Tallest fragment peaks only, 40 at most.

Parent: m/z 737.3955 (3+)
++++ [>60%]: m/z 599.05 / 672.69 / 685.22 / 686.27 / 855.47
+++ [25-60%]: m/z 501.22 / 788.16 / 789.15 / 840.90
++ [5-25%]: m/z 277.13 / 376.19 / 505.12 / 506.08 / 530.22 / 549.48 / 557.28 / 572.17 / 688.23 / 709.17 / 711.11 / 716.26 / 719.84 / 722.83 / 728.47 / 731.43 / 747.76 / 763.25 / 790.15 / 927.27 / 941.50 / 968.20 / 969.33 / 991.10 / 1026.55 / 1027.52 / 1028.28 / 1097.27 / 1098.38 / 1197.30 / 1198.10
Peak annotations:
y1	376.19
y3	530.22
y5	716.26
y8²⁺	557.28
y12²⁺	763.25
y14²⁺	855.47
y16²⁺	941.50
b3	501.22
b4	572.17
b5	685.22
b9²⁺	549.48
b10²⁺	599.05
b11²⁺	672.69
b12²⁺	747.76
b14²⁺	840.90
precursor-H2O³⁺	731.43
Assignment: (+229.16)-VGDAIPSVEVFEGEPGK(+229.16), carrying a sodium ion in place of a proton (+21.982 Da) at an undetermined site [highly likely]
Protein's organism: Mus musculus
Observed mass: 2209.165 Da

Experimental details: The biological material was derived from Mus musculus. Peptides were generated by digestion with trypsin. Fragmentation: CID. Fragment tolerance: 0.5 m/z.